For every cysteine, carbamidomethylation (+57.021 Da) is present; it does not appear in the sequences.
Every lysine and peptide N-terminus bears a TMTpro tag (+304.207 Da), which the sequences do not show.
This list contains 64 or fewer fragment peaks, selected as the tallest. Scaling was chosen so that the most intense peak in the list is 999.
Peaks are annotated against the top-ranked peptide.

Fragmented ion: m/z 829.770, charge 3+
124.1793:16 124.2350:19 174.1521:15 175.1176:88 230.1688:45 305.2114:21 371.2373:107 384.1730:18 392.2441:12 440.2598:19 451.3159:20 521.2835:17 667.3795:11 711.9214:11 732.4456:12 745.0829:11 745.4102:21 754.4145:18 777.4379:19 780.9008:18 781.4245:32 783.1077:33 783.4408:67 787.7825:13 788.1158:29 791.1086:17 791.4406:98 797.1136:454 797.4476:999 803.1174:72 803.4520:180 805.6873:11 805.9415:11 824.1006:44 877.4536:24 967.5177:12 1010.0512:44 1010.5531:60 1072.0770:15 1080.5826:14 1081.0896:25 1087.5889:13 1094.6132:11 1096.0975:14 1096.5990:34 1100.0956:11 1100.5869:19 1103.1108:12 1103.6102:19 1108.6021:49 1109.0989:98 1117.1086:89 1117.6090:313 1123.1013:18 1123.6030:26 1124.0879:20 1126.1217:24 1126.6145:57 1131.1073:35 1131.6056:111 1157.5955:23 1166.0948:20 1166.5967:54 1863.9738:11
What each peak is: 175.12 = y1 +R, 371.24 = y3 +PV, 392.24 = b1 +S, 521.28 = b2 +E, 877.45 = b5 +LNE, 711.92 = b7^2 +IK, 440.26 = y4-H3PO4, 1010.05 = b12-H3PO4^2, 797.11 = parent-H3PO4^3, 824.10 = parent-NH3^3, 305.21 = tag ion, 797.45 = parent-H3PO4^3 isotope, 1010.55 = b12-H3PO4^2 isotope
Possible sequences: {"SELNEIKENQRS[Phospho]PVR": 0.99}
Modifications: phosphorylation on S12 | Chemical formula: C90[13C]14H178N27[15N]4O36P | Intensity explained: 49% | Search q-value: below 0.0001

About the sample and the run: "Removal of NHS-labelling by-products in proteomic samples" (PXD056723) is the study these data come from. Species listed for the study: Homo sapiens and Bos taurus. Sample details: strain: Expi293; material: cell line tryptic peptides; treatment: pooled quench conditions; extract: phosphopeptide enriched (Zr IMAC); pooled channels: Tris, hydroxylamine, methylamine quench. Digestion enzyme: trypsin. Spectra were acquired by HCD fragmentation; the instrument was Orbitrap Ascend.